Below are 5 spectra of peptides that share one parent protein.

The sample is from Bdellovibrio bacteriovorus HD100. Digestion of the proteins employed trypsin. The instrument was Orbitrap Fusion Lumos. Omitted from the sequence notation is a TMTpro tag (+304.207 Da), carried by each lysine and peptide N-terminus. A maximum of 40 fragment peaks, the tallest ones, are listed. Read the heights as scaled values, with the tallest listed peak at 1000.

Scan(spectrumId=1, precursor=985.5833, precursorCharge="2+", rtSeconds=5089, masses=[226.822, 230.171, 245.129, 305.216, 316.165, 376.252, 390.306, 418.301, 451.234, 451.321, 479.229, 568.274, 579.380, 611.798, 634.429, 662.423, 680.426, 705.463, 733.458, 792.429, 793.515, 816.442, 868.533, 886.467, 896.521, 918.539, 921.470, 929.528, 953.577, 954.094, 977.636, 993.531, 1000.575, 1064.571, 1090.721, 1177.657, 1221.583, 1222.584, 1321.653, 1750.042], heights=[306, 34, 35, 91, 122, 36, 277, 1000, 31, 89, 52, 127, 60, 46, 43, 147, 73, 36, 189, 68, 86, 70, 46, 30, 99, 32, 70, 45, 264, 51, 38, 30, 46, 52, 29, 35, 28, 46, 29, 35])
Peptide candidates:
1. AM(ox)LEDIAILTGAK | very likely
Peaks accounted for: 451.321 y1, 579.380 y3, 680.426 y4, 793.515 y5, 977.636 y7, 1090.721 y8, 376.252 b1, 993.531 b6, 1064.571 b7, 1177.657 b8, 662.423 y4-H2O, 816.442 b5-CH4SO, 929.528 b6-CH4SO, 1000.575 b7-CH4SO, 305.216 whole tag

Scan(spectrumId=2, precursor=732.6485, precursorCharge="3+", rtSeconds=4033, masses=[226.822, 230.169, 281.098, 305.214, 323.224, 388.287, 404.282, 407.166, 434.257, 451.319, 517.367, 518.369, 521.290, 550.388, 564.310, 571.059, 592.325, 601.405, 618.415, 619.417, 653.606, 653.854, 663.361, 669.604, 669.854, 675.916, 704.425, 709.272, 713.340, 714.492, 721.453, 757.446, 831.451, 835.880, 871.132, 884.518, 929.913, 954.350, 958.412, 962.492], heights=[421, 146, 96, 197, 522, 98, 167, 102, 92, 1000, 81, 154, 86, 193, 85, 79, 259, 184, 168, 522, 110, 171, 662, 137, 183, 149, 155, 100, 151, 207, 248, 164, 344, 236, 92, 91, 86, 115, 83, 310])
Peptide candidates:
1. ESAAPAMPGHDGMGGMGGMM | near certain
Peaks accounted for: 281.098 y2, 434.257 b1, 521.290 b2, 592.325 b3, 663.361 b4, 831.451 b6, 962.492 b7, 713.340 b12++, 835.880 b15++, 929.913 b17++, 407.166 internal-PGHD, 305.214 whole tag

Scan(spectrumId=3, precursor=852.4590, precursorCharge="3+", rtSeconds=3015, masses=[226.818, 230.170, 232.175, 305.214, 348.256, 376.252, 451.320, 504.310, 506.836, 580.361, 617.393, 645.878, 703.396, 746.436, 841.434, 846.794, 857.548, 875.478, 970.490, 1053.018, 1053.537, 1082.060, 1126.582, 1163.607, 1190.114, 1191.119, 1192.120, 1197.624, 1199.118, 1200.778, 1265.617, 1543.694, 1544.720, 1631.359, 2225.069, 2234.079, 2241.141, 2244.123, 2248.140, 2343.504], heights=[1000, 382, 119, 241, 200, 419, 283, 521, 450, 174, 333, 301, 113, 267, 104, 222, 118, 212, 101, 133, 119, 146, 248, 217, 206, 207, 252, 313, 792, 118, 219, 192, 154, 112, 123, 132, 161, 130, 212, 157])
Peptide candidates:
1. AQIEETSSDYDKEK | near certain
Peaks accounted for: 451.320 y1, 580.361 y2, 506.836 y3++, 645.878 y5++, 703.396 y6++, 376.252 b1, 504.310 b2, 617.393 b3, 746.436 b4, 875.478 b5, 1265.617 b9, 1543.694 b11, 1053.018 b13++, 1082.060 y13-NH3++, 348.256 a1, 846.794 precursor-NH3+++, 305.214 whole tag

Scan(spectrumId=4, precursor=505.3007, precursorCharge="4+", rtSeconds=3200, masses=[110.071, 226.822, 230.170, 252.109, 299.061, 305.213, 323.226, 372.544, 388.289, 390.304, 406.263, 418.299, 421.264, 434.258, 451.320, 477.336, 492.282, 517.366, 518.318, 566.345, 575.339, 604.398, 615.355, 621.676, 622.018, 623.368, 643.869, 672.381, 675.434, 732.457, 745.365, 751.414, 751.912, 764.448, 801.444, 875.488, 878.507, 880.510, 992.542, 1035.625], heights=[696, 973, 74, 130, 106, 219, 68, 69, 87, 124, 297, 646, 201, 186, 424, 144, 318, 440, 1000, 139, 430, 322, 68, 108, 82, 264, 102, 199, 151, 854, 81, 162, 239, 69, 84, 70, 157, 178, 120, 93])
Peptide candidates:
1. LVSAGHNPMSIKR | near certain
Peaks accounted for: 1035.625 y6, 518.318 y6++, 575.339 y7++, 643.869 y8++, 672.381 y9++, 751.414 y11++, 418.299 b1, 517.366 b2, 604.398 b3, 675.434 b4, 732.457 b5, 492.282 b7++, 615.355 b12+++, 390.304 a1, 252.109 internal-HN, 110.071 Imm-H, 305.213 whole tag, 751.912 y11++ isotope

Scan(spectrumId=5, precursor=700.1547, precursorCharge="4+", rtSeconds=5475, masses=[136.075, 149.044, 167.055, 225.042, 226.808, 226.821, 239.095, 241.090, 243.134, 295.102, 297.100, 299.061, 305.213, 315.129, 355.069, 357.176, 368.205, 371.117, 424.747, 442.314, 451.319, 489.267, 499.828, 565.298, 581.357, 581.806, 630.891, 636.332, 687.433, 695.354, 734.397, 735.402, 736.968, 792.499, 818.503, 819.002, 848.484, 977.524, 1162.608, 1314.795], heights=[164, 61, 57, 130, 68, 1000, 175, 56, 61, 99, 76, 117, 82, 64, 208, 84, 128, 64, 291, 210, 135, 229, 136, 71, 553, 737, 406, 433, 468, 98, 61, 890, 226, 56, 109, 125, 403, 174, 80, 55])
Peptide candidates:
1. MEAVLENAYVLVYDKK | near certain
Peaks accounted for: 451.319 y1, 442.314 y2++, 499.828 y3++, 581.357 y4++, 630.891 y5++, 687.433 y6++, 736.968 y7++, 818.503 y8++, 565.298 b2, 636.332 b3, 735.402 b4, 848.484 b5, 977.524 b6, 1162.608 b8, 243.134 internal-LE, 315.129 internal-ENA, 357.176 internal-LEN, 136.075 Imm-Y, 305.213 whole tag, 819.002 y8++ isotope

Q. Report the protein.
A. Chaperonin GroEL (groEL, Q6MRI1).

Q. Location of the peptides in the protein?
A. LVSAGHNPMSIKR (105-117), MEAVLENAYVLVYDKK (210-225), AMLEDIAILTGAK (286-298), AQIEETSSDYDKEK (350-363), ESAAPAMPGHDGMGGMGGMM (527-546).

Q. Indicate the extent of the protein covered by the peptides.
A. 76 of 546 residues covered (14%).